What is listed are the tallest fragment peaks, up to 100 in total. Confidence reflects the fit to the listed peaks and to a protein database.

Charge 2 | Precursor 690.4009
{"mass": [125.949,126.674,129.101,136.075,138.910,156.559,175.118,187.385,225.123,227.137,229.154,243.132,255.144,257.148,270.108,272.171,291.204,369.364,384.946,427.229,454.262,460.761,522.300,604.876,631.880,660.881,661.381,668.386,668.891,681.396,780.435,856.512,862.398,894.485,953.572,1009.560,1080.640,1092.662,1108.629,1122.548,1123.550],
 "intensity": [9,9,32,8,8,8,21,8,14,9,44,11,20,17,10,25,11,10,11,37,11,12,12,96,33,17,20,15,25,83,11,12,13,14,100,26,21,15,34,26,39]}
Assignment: (ac)-EVRPTVITAVPR, 80%
Annotated peaks:
953.572,y9
604.876,y11^2
681.396,prec-H2O^2
427.229,b3
1108.629,b10
1009.560,b9
272.171,y2
1080.640,a10
175.118,y1
255.144,y2-NH3
1092.662,y10-NH3
460.761,b8-H2O^2
856.512,y8
243.132,a2

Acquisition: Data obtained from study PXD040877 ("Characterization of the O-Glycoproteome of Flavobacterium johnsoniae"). Sample origin: Flavobacterium johnsoniae UW101. Proteins were proteolysed with trypsin. The data come from Orbitrap Fusion Lumos.